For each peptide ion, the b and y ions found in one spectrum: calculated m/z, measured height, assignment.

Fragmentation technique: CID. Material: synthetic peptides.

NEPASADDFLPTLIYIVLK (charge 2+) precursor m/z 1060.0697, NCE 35
359.265: 2.0 y3;
472.349: 1.0 y4;
499.215: 2.0 b5;
570.252: 2.0 b6;
635.413: 4.0 y5;
685.279: 2.0 b7;
748.497: 4.0 y6;
775.447: 2.0 y13^2+;
800.306: 7.0 b8;
861.581: 1.0 y7;
938.527: 100.0 y17^2+;
947.374: 6.0 b9;
1172.765: 14.0 y10;
1319.834: 7.0 y11;
1434.861: 5.0 y12;
1484.727: 3.0 b14;
1549.888: 11.0 y13;
1620.925: 7.0 y14;
1707.957: 4.0 y15;
1876.047: 1.0 y17

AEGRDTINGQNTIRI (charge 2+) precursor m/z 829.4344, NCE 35
401.287: 2.1 y3;
414.210: 3.2 b4;
457.720: 2.1 b9^2+;
502.335: 2.1 y4;
529.237: 10.6 b5;
616.378: 2.1 y5;
629.295: 1.1 b12^2+;
630.284: 1.1 b6;
700.884: 2.1 y12^2+;
729.395: 100.0 y13^2+;
743.368: 3.2 b7;
744.436: 2.1 y6;
763.887: 20.2 b14^2+;
793.916: 5.3 y14^2+;
801.458: 7.4 y7;
857.411: 3.2 b8;
915.501: 6.4 y8;
1028.585: 4.3 y9;
1042.491: 2.1 b10;
1129.632: 14.9 y10;
1156.534: 1.1 b11;
1244.659: 6.4 y11;
1257.582: 1.1 b12;
1370.666: 1.1 b13

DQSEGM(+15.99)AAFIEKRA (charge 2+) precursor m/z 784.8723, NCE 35
374.251: 31.8 y3;
453.264: 9.1 y8^2+;
503.294: 27.3 y4;
517.189: 13.6 b5;
526.781: 13.6 y9^2+;
555.292: 18.2 y10^2+;
616.378: 27.3 y5;
619.814: 9.1 y11^2+;
663.330: 36.4 y12^2+;
727.359: 100.0 y13^2+;
735.261: 22.7 b7;
740.348: 36.4 b13^2+;
763.446: 45.5 y6;
834.483: 22.7 y7;
905.520: 22.7 y8;
953.367: 4.5 b9;
1052.556: 9.1 y9;
1066.451: 4.5 b10;
1109.577: 27.3 y10;
1195.494: 9.1 b11;
1325.652: 9.1 y12

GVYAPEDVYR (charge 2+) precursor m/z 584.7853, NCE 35
320.160: 23.0 b3;
338.182: 3.0 y2;
389.690: 13.0 y6^2+;
391.198: 39.0 b4;
425.209: 2.0 y7^2+;
506.740: 53.0 y8^2+;
552.278: 1.0 y4;
778.373: 100.0 y6;
831.388: 3.0 b8;
849.410: 23.0 y7;
994.452: 1.0 b9;
1012.473: 12.0 y8

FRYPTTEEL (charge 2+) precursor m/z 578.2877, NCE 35
261.145: 5.0 y2;
304.177: 11.0 b2;
390.187: 2.0 y3;
448.219: 6.0 b7^2+;
467.240: 11.0 b3;
491.235: 6.0 y4;
504.753: 4.0 y8^2+;
512.740: 100.0 b8^2+;
564.293: 1.0 b4;
665.341: 10.0 b5;
689.335: 10.0 y6;
766.388: 10.0 b6;
852.399: 14.0 y7;
895.431: 28.0 b7;
1024.473: 20.0 b8

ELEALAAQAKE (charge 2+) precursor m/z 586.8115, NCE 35
243.134: 8.0 b2;
276.155: 24.0 y2;
347.193: 23.0 y3;
372.177: 7.0 b3;
401.227: 3.0 y8^2+;
443.214: 11.0 b4;
465.748: 5.0 y9^2+;
475.251: 37.0 y4;
513.285: 89.0 b10^2+;
522.290: 7.0 y10^2+;
546.288: 67.0 y5;
556.298: 40.0 b5;
617.325: 100.0 y6;
627.335: 68.0 b6;
698.372: 35.0 b7;
730.409: 41.0 y7;
801.446: 24.0 y8;
826.430: 21.0 b8;
897.468: 67.0 b9;
930.489: 19.0 y9;
1025.563: 78.0 b10

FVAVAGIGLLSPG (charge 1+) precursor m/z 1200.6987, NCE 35
658.392: 6.0 b7;
713.419: 2.0 y8;
715.414: 3.0 b8;
784.456: 3.0 y9;
828.498: 22.0 b9;
941.582: 47.0 b10;
1028.614: 100.0 b11;
1125.667: 10.0 b12

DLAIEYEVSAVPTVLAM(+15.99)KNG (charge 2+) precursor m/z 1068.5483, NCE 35
465.213: 2.0 y4;
536.250: 6.0 y5;
542.282: 2.0 b5;
649.334: 14.0 y6;
705.345: 3.0 b6;
748.402: 4.0 y7;
797.911: 2.0 y15^2+;
834.388: 5.0 b7;
849.450: 1.0 y8;
862.432: 2.0 y16^2+;
918.974: 2.0 y17^2+;
933.456: 22.0 b8;
946.503: 100.0 y9;
974.011: 2.0 b18^2+;
1011.035: 5.0 y19^2+;
1020.488: 8.0 b9;
1031.032: 5.0 b19^2+;
1045.571: 28.0 y10;
1091.526: 9.0 b10;
1116.608: 10.0 y11;
1190.594: 56.0 b11;
1203.640: 22.0 y12;
1302.709: 6.0 y13;
1388.694: 1.0 b13;
1431.751: 4.0 y14;
1487.763: 6.0 b14;
1594.815: 3.0 y15;
1600.847: 4.0 b15;
1671.884: 2.0 b16;
1723.857: 1.0 y16;
1818.919: 2.0 b17

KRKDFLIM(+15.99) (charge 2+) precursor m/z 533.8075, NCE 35
166.053: 10.0 y1;
279.137: 14.0 y2;
285.203: 1.0 b2;
392.221: 2.0 y3;
394.742: 6.0 b6^2+;
413.298: 5.0 b3;
451.285: 100.0 b7^2+;
469.760: 4.0 y7^2+;
528.325: 10.0 b4;
675.394: 5.0 b5;
782.412: 2.0 y6;
788.478: 19.0 b6;
901.562: 32.0 b7

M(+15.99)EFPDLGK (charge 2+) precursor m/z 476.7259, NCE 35
147.113: 3.0 y1;
204.134: 15.0 y2;
265.153: 2.0 y5^2+;
277.085: 34.0 b2;
317.218: 48.0 y3;
338.687: 3.0 y6^2+;
403.208: 4.0 y7^2+;
424.154: 65.0 b3;
432.245: 16.0 y4;
521.206: 2.0 b4;
529.298: 100.0 y5;
636.233: 22.0 b5;
676.366: 100.0 y6;
749.317: 9.0 b6;
805.409: 9.0 y7;
806.339: 8.0 b7

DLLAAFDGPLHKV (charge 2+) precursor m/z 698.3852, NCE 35
229.118: 14.0 b2;
246.181: 9.0 y2;
325.703: 6.0 y6^2+;
342.202: 24.0 b3;
383.240: 15.0 y3;
413.239: 20.0 b4;
456.751: 12.0 y8^2+;
484.277: 31.0 b5;
492.269: 10.0 y9^2+;
496.324: 9.0 y4;
527.788: 22.0 y10^2+;
575.798: 10.0 b11^2+;
584.330: 41.0 y11^2+;
593.377: 18.0 y5;
631.345: 34.0 b6;
639.846: 88.0 b12^2+;
640.872: 49.0 y12^2+;
650.398: 100.0 y6;
746.372: 23.0 b7;
765.425: 29.0 y7;
803.393: 10.0 b8;
900.446: 2.0 b9;
912.494: 55.0 y8;
983.531: 50.0 y9;
1013.530: 7.0 b10;
1054.568: 38.0 y10;
1150.589: 30.0 b11;
1167.652: 7.0 y11;
1278.684: 1.0 b12

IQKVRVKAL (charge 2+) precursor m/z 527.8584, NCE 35
203.139: 3.0 y2;
242.150: 26.0 b2;
331.234: 6.0 y3;
362.745: 6.0 b6^2+;
370.245: 5.0 b3;
407.287: 28.0 y7^2+;
426.793: 70.0 b7^2+;
430.302: 6.0 y4;
462.311: 100.0 b8^2+;
469.313: 14.0 b4;
471.316: 63.0 y8^2+;
586.404: 17.0 y5;
625.414: 8.0 b5;
685.472: 38.0 y6;
724.483: 9.0 b6;
813.567: 70.0 y7;
852.578: 8.0 b7;
923.615: 4.0 b8;
941.625: 4.0 y8

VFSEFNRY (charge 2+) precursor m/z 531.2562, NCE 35
182.081: 55.8 y1;
247.144: 30.2 b2;
334.176: 7.0 b3;
338.182: 7.0 y2;
408.188: 7.0 y6^2+;
440.719: 41.9 b7^2+;
452.225: 16.3 y3;
463.219: 4.7 b4;
481.722: 7.0 y7^2+;
599.294: 23.3 y4;
610.287: 9.3 b5;
728.336: 11.6 y5;
815.368: 100.0 y6;
880.431: 32.6 b7;
962.437: 4.7 y7

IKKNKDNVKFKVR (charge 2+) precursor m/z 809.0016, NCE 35
242.186: 2.0 b2;
274.187: 1.0 y2;
370.281: 2.0 b3;
402.282: 2.0 y3;
445.782: 1.0 y7^2+;
484.324: 4.0 b4;
549.351: 19.0 y4;
567.343: 2.0 y9^2+;
612.419: 13.0 b5;
624.365: 29.0 y10^2+;
677.446: 17.0 y5;
688.412: 100.0 y11^2+;
721.946: 4.0 b12^2+;
727.446: 21.0 b6;
752.460: 33.0 y12^2+;
776.514: 12.0 y6;
841.489: 2.0 b7;
890.557: 58.0 y7;
940.557: 8.0 b8;
1005.584: 63.0 y8;
1068.652: 11.0 b9;
1133.679: 25.0 y9;
1215.721: 6.0 b10;
1247.722: 43.0 y10;
1343.816: 2.0 b11;
1375.817: 10.0 y11;
1442.884: 9.0 b12